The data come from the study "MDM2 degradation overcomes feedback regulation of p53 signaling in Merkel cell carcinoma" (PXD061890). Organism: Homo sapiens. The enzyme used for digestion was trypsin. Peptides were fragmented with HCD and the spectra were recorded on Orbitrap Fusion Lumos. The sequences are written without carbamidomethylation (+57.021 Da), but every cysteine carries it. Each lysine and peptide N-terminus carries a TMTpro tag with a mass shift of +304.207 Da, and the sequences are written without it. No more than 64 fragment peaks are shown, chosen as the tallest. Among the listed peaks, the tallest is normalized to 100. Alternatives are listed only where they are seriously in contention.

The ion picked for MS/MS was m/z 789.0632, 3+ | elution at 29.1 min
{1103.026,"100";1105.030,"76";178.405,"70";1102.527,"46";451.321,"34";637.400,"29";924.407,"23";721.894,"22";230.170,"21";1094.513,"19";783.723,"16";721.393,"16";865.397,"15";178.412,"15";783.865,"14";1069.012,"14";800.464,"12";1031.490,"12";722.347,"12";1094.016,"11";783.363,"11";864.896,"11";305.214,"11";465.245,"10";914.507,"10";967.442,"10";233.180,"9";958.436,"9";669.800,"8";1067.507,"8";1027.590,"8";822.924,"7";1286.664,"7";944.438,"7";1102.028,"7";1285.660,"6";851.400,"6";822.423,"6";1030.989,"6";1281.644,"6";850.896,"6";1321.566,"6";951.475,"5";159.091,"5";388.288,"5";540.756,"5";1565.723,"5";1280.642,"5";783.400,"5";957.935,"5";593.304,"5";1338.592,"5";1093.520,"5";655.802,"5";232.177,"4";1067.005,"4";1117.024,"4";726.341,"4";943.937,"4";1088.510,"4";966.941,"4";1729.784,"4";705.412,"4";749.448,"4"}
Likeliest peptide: CQESDREELNYWK
Conf.: 0.99
Mods: only the fixed ones
Elemental formula: C90[13C]14H159N23[15N]4O33S
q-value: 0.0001
Protein: Protein CBFA2T2 (CBFA2T2, O43439)
Residues: 375-387
Neutral mass: 2364.168 Da
Order not fixed by the main ion series: S4-D5
Fragment ions:
ion	m/z
y1	451.321
y2	637.400
b5	924.407
y8^2+ isotope	721.894
y8^2+	721.393
b11^2+ isotope	865.397
b10^2+ isotope	783.865
y3	800.464
b3	722.347
b10^2+	783.363
b11^2+	864.896
cleaved tag	305.214
b1	465.245
y4	914.507
b12^2+ isotope	958.436
b8^2+	669.800
y5	1027.590
y10^2+ isotope	822.924
y10^2+	822.423
b8-NH3	1321.566
imm W	159.091
b6^2+	540.756
b10	1565.723
b12^2+	957.935
b2	593.304
b8	1338.592
b9^2+	726.341